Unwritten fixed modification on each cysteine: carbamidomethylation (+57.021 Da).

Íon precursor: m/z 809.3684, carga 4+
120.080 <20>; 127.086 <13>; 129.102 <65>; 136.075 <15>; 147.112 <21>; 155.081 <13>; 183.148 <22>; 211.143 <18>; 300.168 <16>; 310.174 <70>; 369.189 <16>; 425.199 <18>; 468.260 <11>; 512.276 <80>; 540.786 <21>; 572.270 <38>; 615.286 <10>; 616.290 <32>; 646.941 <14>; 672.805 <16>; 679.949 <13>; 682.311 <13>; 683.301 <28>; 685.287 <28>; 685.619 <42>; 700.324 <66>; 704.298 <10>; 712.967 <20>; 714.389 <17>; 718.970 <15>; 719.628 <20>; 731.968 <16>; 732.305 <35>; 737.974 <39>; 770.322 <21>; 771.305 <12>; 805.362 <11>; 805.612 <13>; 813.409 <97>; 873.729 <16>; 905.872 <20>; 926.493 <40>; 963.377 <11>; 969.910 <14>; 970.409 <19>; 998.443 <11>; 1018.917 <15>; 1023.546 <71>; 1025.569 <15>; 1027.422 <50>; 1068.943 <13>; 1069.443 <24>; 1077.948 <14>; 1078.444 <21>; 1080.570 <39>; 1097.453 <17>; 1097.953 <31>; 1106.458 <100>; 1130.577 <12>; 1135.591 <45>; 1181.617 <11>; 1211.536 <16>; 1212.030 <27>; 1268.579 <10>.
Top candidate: KDGLSDERGRDDCGTFEDTGPLLQFDYK 0.99
Calculated mass: 3233.4571 Da | Precursor mass error: -3.9 ppm | Protein's organism: Homo sapiens | Order not shown by the fragments: K1-D6, E7-D11, C13-E17
Peak labels:
147.11	y1 +K
310.17	y2 +Y
425.20	y3 +D
572.27	y4 +F
700.32	y5 +Q
813.41	y6 +L
926.49	y7 +L
1023.55	y8 +P
512.28	y8^2
1080.57	y9 +G
540.79	y9^2
1181.62	y10 +T
873.73	y22^3
616.29	b6
615.29	b11^2
672.81	b12^2 +D
969.91	b17^2
646.94	b17^3
1027.42	b18^2 +D
685.29	b18^3
1077.95	b19^2 +T
718.97	b19^3
1106.46	b20^2 +G
737.97	b20^3
770.32	b21^3 +P
1211.54	b22^2 +L
129.10	y1-H2O
682.31	y5-H2O
683.30	y5-NH3
1018.92	b18-NH3^2
1068.94	b19-H2O^2
1069.44	b19-NH3^2
1097.45	b20-H2O^2
1097.95	b20-NH3^2
127.09	int(GP-CO)
155.08	int(GP)
183.15	int(PL-CO)
211.14	int(PL)
120.08	imm(F)
136.08	imm(Y)
685.62	b18^3 13C
970.41	b17^2 13C
1078.44	b19^2 13C
1212.03	b22^2 13C

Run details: Source species: Homo sapiens. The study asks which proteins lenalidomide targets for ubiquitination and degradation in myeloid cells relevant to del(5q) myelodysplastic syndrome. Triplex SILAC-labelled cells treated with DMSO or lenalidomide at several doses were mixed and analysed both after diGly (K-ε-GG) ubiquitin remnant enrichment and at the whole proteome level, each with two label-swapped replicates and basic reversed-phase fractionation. The sample: extract: whole proteome; method: triplex SILAC (light/medium/heavy), basic reversed-phase fractionation, Q Exactive; silac mix: light lenalidomide 1 uM, medium lenalidomide 10 uM, heavy DMSO; fraction: 23. The digest was prepared with trypsin. The spectra were recorded with HCD fragmentation.